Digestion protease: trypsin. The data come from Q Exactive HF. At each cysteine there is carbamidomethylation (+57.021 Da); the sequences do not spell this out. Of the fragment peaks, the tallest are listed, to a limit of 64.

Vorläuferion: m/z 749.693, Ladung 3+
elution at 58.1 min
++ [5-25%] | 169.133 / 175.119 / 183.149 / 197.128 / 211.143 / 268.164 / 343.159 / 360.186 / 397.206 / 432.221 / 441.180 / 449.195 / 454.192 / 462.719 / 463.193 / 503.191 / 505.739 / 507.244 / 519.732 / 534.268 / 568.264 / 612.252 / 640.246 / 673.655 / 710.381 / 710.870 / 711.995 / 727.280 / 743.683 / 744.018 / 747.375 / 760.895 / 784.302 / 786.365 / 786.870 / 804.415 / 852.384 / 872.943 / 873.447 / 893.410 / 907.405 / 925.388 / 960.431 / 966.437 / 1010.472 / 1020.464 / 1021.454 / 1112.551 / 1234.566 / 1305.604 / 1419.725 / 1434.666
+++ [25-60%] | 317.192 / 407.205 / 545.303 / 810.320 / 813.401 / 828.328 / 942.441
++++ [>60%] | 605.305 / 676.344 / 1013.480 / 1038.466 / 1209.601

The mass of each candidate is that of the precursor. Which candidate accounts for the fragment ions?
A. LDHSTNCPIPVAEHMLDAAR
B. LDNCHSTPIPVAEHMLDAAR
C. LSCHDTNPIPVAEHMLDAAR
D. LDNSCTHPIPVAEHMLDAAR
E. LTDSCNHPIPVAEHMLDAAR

Pick B, LDNCHSTPIPVAEHMLDAAR. Ion matches (b and y): 25 for A, 29 for B, 25 for C, 26 for D and 25 for E.

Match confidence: 99%
Labelled peaks: y11++ (605.305) | y11 (1209.601) | b9 (1038.466) | y9 (1013.480) | y6 (676.344) | y7 (813.401) | y3 (317.192) | y5 (545.303) | y8 (942.441) | b7 (828.328) | y7++ (407.205) | b7-H2O (810.320) | y9++ (507.244) | internal PV (197.128) | b13 (1434.666) | y10 (1112.551) | precursor-NH3+++ (744.018) | internal PV-CO (169.133) | y1 (175.119) | internal PVA (268.164) | b5 (640.246) | b10++ (568.264) | a5 (612.252) | internal PI-CO (183.149) | y4 (432.221) | b6 (727.280) | b9-H2O (1020.464) | y16++ isotope (873.447) | internal PVAE (397.206) | b8++ (463.193) | a9 (1010.472) | b8 (925.388) | b8-H2O++ (454.192) | b14++ isotope (786.870) | y14++ (760.895) | y16++ (872.943) | y13 (1419.725) | y18+++ (673.655) | internal PVAEH (534.268) | b14++ (786.365) | y15++ (804.415) | precursor-H2O+++ (743.683) | internal PI (211.143) | b3 (343.159) | b4 (503.191) | b9++ (519.732) | y8-H2O++ (462.719) | y19+++ (711.995)